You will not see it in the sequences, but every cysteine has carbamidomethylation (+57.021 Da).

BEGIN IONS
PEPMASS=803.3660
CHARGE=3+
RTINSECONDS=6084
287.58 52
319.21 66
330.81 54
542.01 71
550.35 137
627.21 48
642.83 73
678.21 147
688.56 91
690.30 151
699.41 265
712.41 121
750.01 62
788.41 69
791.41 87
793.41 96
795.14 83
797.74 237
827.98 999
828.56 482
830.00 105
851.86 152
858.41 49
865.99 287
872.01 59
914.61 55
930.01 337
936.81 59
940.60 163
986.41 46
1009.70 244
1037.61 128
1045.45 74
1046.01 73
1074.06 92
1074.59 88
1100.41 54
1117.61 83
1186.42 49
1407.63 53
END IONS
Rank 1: VLRPSDGMEPDSIAYVQCAGSR
Certainty: 99%
Not ruled out: none close
Mods: only the fixed ones | Formula: C100H162N30O35S2 | Monoisotopic mass: 2407.1260 Da | Precursor mass error: -20.7 ppm | Intensity explained: 49% | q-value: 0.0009 | Precursor neutral mass: 2407.076 Da | Order not shown by the fragments: V1-E9, D11-S12, Y15-V16, C18-A19
Matched peaks:
319.21 → y3
542.01 → b10^2
550.35 → y5
642.83 → b12^2
678.21 → y6
690.30 → b13-H2O^2
699.41 → b13^2
712.41 → y13^2
797.74 → p-H2O^3
828.56 → a8
865.99 → b16^2
930.01 → b17^2
940.60 → y8
1045.45 → b19^2
1074.06 → b20^2
1117.61 → b21^2

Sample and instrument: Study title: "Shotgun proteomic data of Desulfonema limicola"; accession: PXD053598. Origin (species): Desulfonema limicola str. Jadebusen. Proteogenomic study of substrate-dependent catabolic and regulatory networks in the sulfate-reducing family Desulfobacteraceae. This dataset covers shotgun proteomes (soluble fraction) of Desulfonema limicola grown anaerobically with different organic substrates, here butyrate and a fatty acid mix, in biological replicates. Proteins were proteolysed with trypsin. MS instrument: Bruker Daltonics amaZon series. Fragments were measured at unit resolution, so match them within 0.5 m/z.